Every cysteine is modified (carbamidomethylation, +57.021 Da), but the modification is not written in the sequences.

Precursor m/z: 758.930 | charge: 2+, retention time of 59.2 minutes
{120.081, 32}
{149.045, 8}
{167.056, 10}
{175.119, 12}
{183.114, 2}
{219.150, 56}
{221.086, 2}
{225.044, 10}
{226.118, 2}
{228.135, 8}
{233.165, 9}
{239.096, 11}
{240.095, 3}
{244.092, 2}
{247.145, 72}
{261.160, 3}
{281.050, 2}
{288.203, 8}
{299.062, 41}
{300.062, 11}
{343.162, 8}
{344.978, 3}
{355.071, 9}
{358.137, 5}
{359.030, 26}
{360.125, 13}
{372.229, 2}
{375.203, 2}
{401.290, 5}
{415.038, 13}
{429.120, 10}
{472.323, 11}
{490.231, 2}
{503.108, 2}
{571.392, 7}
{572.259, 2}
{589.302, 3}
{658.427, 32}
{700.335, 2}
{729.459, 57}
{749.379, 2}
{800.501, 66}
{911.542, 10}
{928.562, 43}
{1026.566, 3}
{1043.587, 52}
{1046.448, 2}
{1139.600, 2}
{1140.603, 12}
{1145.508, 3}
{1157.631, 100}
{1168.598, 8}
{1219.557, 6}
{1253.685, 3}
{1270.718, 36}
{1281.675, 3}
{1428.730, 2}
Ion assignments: y1 +R = 175.119; y2 +L = 288.203; y3 +L = 401.290; y4 +A = 472.323; y5 +V = 571.392; y6 +S = 658.427; y7 +A = 729.459; y8 +A = 800.501; y9 +Q = 928.562; y10 +D = 1043.587; y11 +N = 1157.631; y12 +I = 1270.718; b2 +VF = 247.145; b5 +IND = 589.302; y9-NH3 = 911.542; y10-NH3 = 1026.566; y11-NH3 = 1140.603; y12-NH3 = 1253.685; b6-NH3 = 700.335; a2 = 219.150; internal IN = 228.135; internal FI-CO = 233.165; internal DQ = 244.092; internal FI = 261.160; internal IND = 343.162; internal NDQ = 358.137; internal FIN = 375.203; internal FIND = 490.231; imm(F) = 120.081
Assignment: VFINDQAASVALLR (prob. 99%)
PTMs: none; Formula: C68H113N19O20; Calculated monoisotopic mass: 1515.8409 Da; Intensity explained: 76%; Protein match: DNA repair protein RecN (recN, Q57C88); Position in protein: 105-118; Residues the ladder does not order: V1-F2

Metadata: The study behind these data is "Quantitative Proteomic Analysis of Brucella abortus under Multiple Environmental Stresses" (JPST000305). Species sampled: Brucella abortus. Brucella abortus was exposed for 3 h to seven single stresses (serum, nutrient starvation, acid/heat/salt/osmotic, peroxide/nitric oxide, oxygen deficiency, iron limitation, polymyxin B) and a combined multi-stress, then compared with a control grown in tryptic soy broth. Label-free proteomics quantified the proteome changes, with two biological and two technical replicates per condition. The sample: strain: 104-M; material: cells. The digest was prepared with trypsin. The data come from Q Exactive.